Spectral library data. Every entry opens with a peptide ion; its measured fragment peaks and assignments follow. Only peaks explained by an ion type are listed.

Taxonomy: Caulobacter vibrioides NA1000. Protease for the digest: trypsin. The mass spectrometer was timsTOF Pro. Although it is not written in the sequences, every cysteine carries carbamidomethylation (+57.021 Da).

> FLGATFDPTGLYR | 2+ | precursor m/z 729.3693
[706.388, 100%] (y6)
[1197.591, 40%] (y11)
[1069.531, 37%] (y9)
[968.484, 33%] (y8)
[821.415, 33%] (y7)
[318.180, 30%] (b3)
[233.165, 27%] (a2)
[1457.750, 19%] (precursor)
[752.358, 18%] (b7)
[261.158, 15%] (b2)
[361.221, 11%] (a4)
[490.265, 10%] (b5)
[609.338, 9%] (y5)
[1140.570, 9%] (y10)
[364.150, 8%] (internal TFD)
[1310.667, 7%] (y12)
[472.255, 7%] (b5-H2O)
[389.219, 7%] (b4)
[338.179, 7%] (y2)
[619.319, 6%] (b6-H2O)
[1179.584, 5%] (y11-H2O)
[637.337, 5%] (b6)
[435.186, 5%] (internal ATFD)
[734.347, 5%] (b7-H2O)
[462.268, 4%] (a5)
Match probability: 90%

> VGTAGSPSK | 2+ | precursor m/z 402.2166
[686.344, 100%] (y8-H2O)
[475.251, 94%] (y5)
[546.289, 77%] (y6)
[647.335, 62%] (y7)
[331.197, 58%] (y3)
[418.230, 22%] (y4)
[234.147, 22%] (y2)
[313.186, 12%] (y3-H2O)
[258.143, 7%] (b3)
[265.133, 6%] (y6-NH3++)
Match probability: 99%

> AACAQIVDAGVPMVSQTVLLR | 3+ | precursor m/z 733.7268
[1143.654, 100%] (y10)
[816.491, 67%] (y7)
[915.560, 39%] (y8)
[615.295, 28%] (b6)
[957.443, 20%] (b10)
[729.459, 19%] (y6)
[374.153, 15%] (b4)
[714.350, 13%] (b7)
[601.400, 10%] (y5)
[415.200, 10%] (internal PMVS)
[360.135, 9%] (internal CAQ)
[401.289, 8%] (y3)
[502.207, 8%] (b5)
[232.075, 7%] (internal AC)
[303.115, 6%] (b3)
[500.354, 5%] (y4)
[1056.509, 5%] (b11)
[385.187, 5%] (internal GVPM)
Match probability: 99%

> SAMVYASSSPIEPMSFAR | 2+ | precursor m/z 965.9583
[708.348, 100%] (y6)
[1047.538, 90%] (y9)
[623.286, 56%] (b6)
[389.184, 35%] (b4)
[1379.661, 34%] (y13)
[290.119, 33%] (b3)
[1930.896, 33%] (precursor)
[779.337, 30%] (b8-H2O)
[1223.552, 27%] (b12)
[552.247, 26%] (b5)
[1308.623, 21%] (y12)
[884.384, 17%] (b9)
[681.323, 16%] (y13-H2O++)
[605.274, 16%] (b6-H2O)
[866.373, 16%] (b9-H2O)
[837.395, 15%] (y7)
[1542.736, 14%] (y14)
[710.311, 13%] (b7)
[1134.567, 13%] (y10)
[950.459, 12%] (y8)
[1221.597, 10%] (y11)
[421.209, 9%] (internal VYAS)
[690.333, 8%] (y13++)
[361.187, 8%] (a4)
[246.161, 6%] (y2)
[524.255, 6%] (a5)
[534.239, 6%] (b5-H2O)
[691.326, 6%] (y6-NH3)
[393.217, 5%] (y3)
Match probability: 99%